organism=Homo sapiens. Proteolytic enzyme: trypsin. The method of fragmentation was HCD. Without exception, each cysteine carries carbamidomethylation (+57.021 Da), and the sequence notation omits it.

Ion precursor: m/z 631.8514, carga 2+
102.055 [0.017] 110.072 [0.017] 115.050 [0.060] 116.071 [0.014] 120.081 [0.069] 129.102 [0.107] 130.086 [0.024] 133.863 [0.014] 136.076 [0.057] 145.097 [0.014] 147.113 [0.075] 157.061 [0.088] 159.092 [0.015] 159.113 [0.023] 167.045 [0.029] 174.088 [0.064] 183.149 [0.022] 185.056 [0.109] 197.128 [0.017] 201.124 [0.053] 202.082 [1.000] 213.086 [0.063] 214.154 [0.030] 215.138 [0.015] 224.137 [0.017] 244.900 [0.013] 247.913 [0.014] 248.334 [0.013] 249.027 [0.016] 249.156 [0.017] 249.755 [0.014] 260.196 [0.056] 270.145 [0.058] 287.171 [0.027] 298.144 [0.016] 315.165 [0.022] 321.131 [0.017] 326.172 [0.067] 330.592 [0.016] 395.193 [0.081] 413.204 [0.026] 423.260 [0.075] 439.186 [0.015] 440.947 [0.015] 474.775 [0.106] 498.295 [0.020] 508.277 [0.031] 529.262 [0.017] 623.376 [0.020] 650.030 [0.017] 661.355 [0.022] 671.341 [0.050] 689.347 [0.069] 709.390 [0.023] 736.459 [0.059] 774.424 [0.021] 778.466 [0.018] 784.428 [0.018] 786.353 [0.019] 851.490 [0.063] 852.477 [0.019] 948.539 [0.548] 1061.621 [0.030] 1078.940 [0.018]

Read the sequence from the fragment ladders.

Precursor m/z 631.8514, charge 2+, neutral mass 1261.688 Da.

Reading from the C-terminal end, the y series starts at water plus a proton (19.018):
y1 147.113: +128.095 = K
y2 260.196: +113.083 = L/I
y3 423.260: +163.064 = Y
y5 623.376: +200.116 = a gap consistent with L/I + S, or T + V
y6 736.459: +113.083 = L/I
y7 851.490: +115.031 = D
y8 948.539: +97.049 = P
y9 1061.621: +113.082 = L/I
Final y -> MH+: 201.07 = a gap consistent with N + S

b ladder from the N-terminus, baseline proton = 1.007:
b2 202.082: +201.075 = a gap consistent with N + S
b3 315.165: +113.083 = L/I

Combined: [gap 201.075]LPDL[gap 200.116]YLK. These steps give only the mass of each gap. Any L could be I.

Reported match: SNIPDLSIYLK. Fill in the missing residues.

The gap of 201.075 is SN, calculated 201.075.
The gap of 200.116 is SI, calculated 200.116.
Its calculated mass is 1261.692 Da, and the precursor gives 1261.688.

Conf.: very strong
Assignments:
| m/z | ion |
|---|---|
| 202.08 | b2 |
| 948.54 | y8 |
| 185.06 | b2-17 |
| 129.10 | y1-18 |
| 474.78 | y8(2+) |
| 395.19 | b4-17 |
| 147.11 | y1 |
| 423.26 | y3 |
| 689.35 | internal PDLSIY |
| 326.17 | internal IPD |
| 174.09 | a2 |
| 851.49 | y7 |
| 213.09 | internal PD |
| 736.46 | y6 |
| 136.08 | imm. Y |
| 260.20 | y2 |
| 201.12 | internal LS |
| 1061.62 | y9 |
| 287.17 | a3 |
| 413.20 | internal PDLS |
| 130.09 | y1-17 |
| 315.17 | b3 |
| 623.38 | y5 |